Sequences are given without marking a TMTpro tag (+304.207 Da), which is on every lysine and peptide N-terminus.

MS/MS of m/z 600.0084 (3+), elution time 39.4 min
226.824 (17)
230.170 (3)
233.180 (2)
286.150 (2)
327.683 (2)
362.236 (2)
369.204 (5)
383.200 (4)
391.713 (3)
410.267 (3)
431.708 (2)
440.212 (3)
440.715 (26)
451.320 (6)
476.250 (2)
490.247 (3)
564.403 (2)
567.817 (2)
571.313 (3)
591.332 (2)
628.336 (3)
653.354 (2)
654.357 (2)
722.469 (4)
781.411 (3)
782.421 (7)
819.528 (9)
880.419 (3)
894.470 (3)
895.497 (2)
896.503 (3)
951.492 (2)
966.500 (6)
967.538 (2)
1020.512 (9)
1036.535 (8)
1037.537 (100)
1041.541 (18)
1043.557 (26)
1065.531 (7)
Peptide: HEGHDVPGTLK
Reliability: very strong, 99%
Mods: only the fixed ones
Chemical formula: C67[13C]14H130N18[15N]4O23
Error: +0.2 ppm
Backbone bonds with an ion: 8 of 10
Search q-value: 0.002
Observed mass: 1797.003 Da
Stretches of unproven order: H1-E2, G8-T9
What each peak is:
ion	m/z
b4++	383.200
y5++	410.267
b5-H2O++	431.708
b5++	440.715
y1+	451.320
b6++	490.247
y2+	564.403
b2+	571.313
b3+	628.336
y4+	722.469
y5+	819.528
b5+	880.419

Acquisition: The protease here was trypsin. Spectra from Orbitrap Fusion Lumos.